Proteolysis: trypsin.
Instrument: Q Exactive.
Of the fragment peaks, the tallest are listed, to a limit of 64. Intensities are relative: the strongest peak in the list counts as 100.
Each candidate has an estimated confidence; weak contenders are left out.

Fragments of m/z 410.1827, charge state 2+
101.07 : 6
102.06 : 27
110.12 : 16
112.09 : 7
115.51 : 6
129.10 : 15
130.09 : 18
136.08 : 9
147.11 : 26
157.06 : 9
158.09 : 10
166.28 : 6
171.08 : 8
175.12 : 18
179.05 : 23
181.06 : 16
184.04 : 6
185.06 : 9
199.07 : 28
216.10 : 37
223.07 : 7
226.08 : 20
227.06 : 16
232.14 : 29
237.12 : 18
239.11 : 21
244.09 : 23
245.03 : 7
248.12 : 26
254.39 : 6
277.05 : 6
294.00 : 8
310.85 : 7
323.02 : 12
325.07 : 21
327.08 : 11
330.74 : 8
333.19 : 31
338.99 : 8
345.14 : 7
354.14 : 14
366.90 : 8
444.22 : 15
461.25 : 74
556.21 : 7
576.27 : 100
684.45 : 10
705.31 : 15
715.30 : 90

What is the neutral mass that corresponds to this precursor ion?
The value is 818.351 Da, the product of (m/z − 1.00728) and 2.

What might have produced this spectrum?
NEDQTGR (high, 99%)

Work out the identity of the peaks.
101.07 Imm-Q; 102.06 Imm-E; 112.09 Imm-R-17; 158.09 y1-17; 175.12 y1; 216.10 a2; 226.08 b2-18; 227.06 b2-17; 232.14 y2; 244.09 b2; 333.19 y3; 345.14 internal-DQT; 444.22 y4-17; 461.25 y4; 576.27 y5; 705.31 y6

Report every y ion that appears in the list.
y1, y2, y3, y4, y5 and y6.

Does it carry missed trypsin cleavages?
Zero missed sites.

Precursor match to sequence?
Theory gives m/z 410.1832; the error is then -1.2 ppm.

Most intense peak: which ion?
The peak at m/z 576.27 is assigned to y5, which represents the last 5 residues (DQTGR), charge 1+.